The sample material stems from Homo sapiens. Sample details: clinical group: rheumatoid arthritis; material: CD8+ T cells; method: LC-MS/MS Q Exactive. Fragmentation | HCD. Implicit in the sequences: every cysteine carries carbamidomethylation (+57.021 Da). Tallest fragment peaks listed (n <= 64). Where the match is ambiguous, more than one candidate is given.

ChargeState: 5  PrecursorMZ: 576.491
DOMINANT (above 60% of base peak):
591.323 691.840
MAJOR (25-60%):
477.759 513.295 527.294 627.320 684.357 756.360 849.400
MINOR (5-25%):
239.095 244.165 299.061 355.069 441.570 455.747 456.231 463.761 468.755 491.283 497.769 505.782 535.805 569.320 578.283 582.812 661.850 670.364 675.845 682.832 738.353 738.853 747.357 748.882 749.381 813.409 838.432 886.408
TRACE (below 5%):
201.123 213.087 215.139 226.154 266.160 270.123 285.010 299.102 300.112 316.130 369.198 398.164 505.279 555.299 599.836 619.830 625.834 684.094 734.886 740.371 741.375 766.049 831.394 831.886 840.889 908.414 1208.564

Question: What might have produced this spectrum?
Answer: REIRPNSTVQWEEVCRPWVSGHR [99%]

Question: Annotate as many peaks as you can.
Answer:
y3 +GHR: 369.198
y4 +S: 456.231
y5 +V: 555.299
y6 +W: 741.375
y7 +P: 838.432
y8²⁺ +R: 497.769
y10²⁺ +VC: 627.320
y11²⁺ +E: 691.840
y12²⁺ +E: 756.360
y13²⁺ +W: 849.400
b8²⁺: 477.759
b9²⁺ +V: 527.294
b10²⁺ +Q: 591.323
b11²⁺ +W: 684.357
b12²⁺ +E: 748.882
b13²⁺ +E: 813.409
y11-H2O²⁺: 682.832
y12-H2O²⁺: 747.357
y13-NH3²⁺: 840.889
b8-H2O²⁺: 468.755
b10-NH3²⁺: 582.812
b11-NH3²⁺: 675.845
b12-NH3²⁺: 740.371
int(TV): 201.123
int(WE): 316.130
b12²⁺ iso1: 749.381